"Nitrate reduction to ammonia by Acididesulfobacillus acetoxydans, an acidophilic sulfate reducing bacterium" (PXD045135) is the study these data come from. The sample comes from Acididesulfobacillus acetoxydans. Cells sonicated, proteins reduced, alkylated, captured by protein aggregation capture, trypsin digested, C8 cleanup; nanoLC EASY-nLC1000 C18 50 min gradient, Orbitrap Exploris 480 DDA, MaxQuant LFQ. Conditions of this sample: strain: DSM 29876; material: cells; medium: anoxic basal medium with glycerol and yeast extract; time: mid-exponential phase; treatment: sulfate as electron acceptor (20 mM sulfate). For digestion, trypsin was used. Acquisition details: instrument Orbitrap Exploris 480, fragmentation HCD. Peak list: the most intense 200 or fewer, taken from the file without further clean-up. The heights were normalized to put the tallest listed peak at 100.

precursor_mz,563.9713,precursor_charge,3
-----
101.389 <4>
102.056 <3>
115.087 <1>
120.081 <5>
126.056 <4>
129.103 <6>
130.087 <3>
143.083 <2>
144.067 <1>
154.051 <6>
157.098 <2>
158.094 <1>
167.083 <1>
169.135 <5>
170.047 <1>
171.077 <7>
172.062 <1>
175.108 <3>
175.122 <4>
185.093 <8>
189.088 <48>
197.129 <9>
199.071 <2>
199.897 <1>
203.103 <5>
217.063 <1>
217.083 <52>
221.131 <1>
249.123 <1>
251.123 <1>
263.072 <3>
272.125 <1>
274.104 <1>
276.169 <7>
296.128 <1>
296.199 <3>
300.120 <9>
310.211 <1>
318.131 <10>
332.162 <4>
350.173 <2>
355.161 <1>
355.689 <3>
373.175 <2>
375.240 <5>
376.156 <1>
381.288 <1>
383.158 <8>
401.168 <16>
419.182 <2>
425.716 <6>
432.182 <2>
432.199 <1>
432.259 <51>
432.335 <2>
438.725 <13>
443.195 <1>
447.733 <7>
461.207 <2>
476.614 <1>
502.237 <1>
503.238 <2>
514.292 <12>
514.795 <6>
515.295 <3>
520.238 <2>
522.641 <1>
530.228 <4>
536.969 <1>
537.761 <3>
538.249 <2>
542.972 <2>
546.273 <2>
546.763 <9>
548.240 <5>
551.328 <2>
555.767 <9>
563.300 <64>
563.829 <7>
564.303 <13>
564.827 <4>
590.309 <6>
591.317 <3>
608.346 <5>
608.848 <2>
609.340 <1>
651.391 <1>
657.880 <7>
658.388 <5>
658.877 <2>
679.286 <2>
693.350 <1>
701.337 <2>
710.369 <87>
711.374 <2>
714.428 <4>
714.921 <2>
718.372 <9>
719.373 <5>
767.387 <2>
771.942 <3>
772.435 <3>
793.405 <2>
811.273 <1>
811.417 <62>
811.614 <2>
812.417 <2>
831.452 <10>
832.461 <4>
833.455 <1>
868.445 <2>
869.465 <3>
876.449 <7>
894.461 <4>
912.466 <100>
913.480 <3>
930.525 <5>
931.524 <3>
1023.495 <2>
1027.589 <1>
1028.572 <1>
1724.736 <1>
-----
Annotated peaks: 175.122 = y1 +R, 551.328 = y9^2, 608.346 = y10^2 +N, 657.880 = y11^2 +V, 714.428 = y12^2 +L, 771.942 = y13^2 +D, 263.072 = b2 +M(+15.99)D, 376.156 = b3 +L, 158.094 = y1-17, 199.071 = b2-64, 102.056 = E immonium, 608.848 = y10^2 isotope
Rank 1: M(+15.99)DLVNSKELLERAR
Confidence: fairly confident, 90%
Modifications: oxidation on M1
Formula: C70H124N22O24S
Monoisotopic mass: 1688.8880 Da
Error: +2.4 ppm
Matched intensity: 4%
Bond coverage: 6 of 13
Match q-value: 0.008
From protein: D-tagatose-1,6-bisphosphate aldolase subunit GatY (DEACI_1561, A0A8S0W2R3)
Residues: 1-14
Measured neutral mass: 1688.892 Da
Residues the ladder does not order: S6-A13
Probable second peptide in the scan: SETTFMGVTR (2+), giving 217.083 = b2, 276.169 = y2, 318.131 = b3, 375.240 = y3, 419.182 = b4, 432.259 = y4, 563.300 = y5, 710.369 = y6, 811.417 = y7, 912.466 = y8